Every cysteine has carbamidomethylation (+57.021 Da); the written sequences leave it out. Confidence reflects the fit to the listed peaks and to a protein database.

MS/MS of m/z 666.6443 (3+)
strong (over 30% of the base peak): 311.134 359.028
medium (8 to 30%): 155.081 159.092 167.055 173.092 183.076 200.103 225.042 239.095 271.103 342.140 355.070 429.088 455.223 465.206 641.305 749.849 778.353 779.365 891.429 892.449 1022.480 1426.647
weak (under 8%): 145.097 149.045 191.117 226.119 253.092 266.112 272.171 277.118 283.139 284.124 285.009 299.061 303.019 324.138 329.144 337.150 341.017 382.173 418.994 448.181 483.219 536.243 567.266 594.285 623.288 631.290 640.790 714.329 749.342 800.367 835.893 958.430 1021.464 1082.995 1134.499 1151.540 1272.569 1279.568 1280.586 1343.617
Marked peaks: 271.103 is y2 +DH | 342.140 is y3 +A | 455.223 is y4 +L | 641.305 is y5 +W | 778.353 is y6 +H | 1022.480 is y8 +ML | 1279.568 is y10 +EQ | 1426.647 is y11 +F | 749.342 is y12^2 +A | 329.144 is b3 +EAQ | 253.092 is y2-18 | 623.288 is y5-18 | 567.266 is y9-17^2 | 631.290 is y10-18^2 | 183.076 is b2-18 | 311.134 is b3-18 | 382.173 is b4-18 | 483.219 is b5-18 | 958.430 is b9-18 | 173.092 is a2 | 200.103 is int. AQ | 277.118 is int. FE | 159.092 is immonium W
Top candidate: EAQATAFEQMLHWLADH
ID confidence: secure, 99%
Modified residues: none
Elemental formula: C89H128N24O27S
Monoisotopic mass: 1996.9101 Da
Error: +0.5 ppm
Intensity explained: 44%
Bonds covered: 10 of 16
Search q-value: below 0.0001
Source protein: Dienelactone hydrolase domain-containing protein (SMACR_06577, A0A8S8ZXI1)
Position in protein: 372-388
Species: Sordaria macrospora
Residues the ladder does not order: E1-Q3, A4-T5, E8-Q9, M10-L11, D16-H17

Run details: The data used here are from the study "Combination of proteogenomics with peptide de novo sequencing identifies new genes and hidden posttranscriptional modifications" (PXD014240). This sample is of Sordaria macrospora origin. Recorded for this sample: strain: R19027 (wild type); genotype: wild type; genome: PRJNA391581; material: mycelium; time: 7 days; medium: BMM liquid medium; method: trypsin digestion, pH 8. Digestion of the proteins employed trypsin.